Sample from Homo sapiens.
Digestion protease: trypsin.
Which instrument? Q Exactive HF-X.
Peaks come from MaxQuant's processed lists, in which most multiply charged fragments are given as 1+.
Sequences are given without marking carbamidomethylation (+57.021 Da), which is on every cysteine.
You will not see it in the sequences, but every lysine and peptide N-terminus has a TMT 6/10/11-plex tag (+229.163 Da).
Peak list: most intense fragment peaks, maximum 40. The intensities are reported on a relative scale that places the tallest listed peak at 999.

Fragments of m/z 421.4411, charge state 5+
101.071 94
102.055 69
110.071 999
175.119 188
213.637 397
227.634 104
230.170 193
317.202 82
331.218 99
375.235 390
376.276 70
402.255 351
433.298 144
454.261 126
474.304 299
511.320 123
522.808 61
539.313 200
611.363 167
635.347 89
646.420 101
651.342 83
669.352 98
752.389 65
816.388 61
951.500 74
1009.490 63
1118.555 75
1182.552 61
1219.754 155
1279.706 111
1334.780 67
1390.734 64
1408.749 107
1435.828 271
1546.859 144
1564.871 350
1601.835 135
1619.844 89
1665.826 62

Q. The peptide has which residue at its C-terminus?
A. Arginine, symbol R.

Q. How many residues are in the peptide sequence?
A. Its length is 13 residues.

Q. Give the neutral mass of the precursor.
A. (m/z − 1.00728) × 5 = 2102.169 Da.

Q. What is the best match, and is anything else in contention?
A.
#1 TAHETDKSEGGKR (prob. 99%)

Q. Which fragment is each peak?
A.
175.12  y1 +R
646.42  y4 +GGK
1219.75  y7 +KSE
1334.78  y8 +D
1435.83  y9 +T
1564.87  y10 +E
331.22  b1 +T
402.26  b2 +A
539.31  b3 +H
1546.86  y10-H2O
511.32  a3
102.06  immonium E
110.07  immonium H
230.17  cleaved tag

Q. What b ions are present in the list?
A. b1, b2 and b3.

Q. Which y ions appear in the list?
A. y1, y4, y7, y8, y9 and y10.

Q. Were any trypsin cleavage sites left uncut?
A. Yes: after K7 and K12 (2 in all).

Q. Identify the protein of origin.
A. Chromobox protein homolog 1 (CBX1, P83916), residues 73 to 85.